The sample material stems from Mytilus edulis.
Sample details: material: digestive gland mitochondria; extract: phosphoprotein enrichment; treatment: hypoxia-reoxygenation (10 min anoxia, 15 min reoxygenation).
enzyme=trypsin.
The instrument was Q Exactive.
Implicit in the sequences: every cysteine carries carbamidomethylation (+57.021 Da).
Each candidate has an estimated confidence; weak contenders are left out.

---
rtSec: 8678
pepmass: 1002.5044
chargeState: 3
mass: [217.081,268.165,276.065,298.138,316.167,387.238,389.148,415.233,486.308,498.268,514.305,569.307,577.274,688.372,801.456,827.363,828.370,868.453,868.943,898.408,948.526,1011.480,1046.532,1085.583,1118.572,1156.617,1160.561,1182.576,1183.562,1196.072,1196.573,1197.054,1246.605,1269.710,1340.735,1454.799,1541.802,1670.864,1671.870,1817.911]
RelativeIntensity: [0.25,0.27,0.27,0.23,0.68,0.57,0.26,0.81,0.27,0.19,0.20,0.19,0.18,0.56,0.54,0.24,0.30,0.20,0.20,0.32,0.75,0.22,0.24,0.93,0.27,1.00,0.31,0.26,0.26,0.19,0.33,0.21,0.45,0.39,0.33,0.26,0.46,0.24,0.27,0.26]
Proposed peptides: {"VPAFVTAGGDCIFESNAIAHFLGNTQLR": "secure, 99%"}
Modifications: only the fixed ones
Bonds covered: 16 of 27
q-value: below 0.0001
Observed mass: 3004.491 Da
Peak annotations: 1156.62 y10, 1085.58 y9, 415.23 b4, 948.53 y8, 316.17 internal PAF, 387.24 a4, 688.37 y6, 801.46 y7, 1541.80 y14, 1246.61 y23²⁺, 1269.71 y11, 1340.74 y12, 1196.57 y22²⁺+i, 1160.56 y21²⁺, 1671.87 y15+i, 268.17 b3, 486.31 a5, 276.07 internal DC, 1454.80 y13, 389.15 internal DCI, 1817.91 y16, 217.08 internal ES, 1670.86 y15, 514.31 b5, 1196.07 y22²⁺